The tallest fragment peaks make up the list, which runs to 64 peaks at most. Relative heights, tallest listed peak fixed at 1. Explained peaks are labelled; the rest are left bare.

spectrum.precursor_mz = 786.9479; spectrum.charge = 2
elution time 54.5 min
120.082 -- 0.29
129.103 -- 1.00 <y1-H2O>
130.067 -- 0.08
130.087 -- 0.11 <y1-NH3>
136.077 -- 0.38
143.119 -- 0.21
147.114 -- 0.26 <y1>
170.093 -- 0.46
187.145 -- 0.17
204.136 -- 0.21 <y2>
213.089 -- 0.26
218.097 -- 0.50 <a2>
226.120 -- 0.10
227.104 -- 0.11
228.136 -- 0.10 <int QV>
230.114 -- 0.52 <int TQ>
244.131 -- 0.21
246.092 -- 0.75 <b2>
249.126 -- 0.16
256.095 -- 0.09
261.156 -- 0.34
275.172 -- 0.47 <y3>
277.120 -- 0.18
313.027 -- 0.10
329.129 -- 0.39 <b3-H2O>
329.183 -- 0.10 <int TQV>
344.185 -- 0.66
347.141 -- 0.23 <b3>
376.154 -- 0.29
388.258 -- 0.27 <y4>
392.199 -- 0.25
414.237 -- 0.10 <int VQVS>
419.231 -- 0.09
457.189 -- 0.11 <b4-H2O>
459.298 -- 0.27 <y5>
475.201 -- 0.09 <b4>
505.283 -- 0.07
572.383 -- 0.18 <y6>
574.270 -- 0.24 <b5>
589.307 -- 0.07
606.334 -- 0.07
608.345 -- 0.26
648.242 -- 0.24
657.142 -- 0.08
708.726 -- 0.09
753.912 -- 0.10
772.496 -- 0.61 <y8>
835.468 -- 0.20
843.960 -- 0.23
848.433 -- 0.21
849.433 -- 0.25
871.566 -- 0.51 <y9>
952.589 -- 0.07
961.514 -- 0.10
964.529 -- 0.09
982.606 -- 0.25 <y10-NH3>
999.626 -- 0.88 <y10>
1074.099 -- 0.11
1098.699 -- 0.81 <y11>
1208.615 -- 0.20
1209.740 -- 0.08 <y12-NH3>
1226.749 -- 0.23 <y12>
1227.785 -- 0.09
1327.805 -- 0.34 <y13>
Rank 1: NMTQVQVSLLALAGK
Confidence in the match: 99%
Modifications: none
Formula: C68H121N19O21S
Theoretical neutral mass: 1571.8705 Da
Precursor mass error: +6.8 ppm

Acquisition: Sample source (organism): Homo sapiens. Fragmentation | HCD.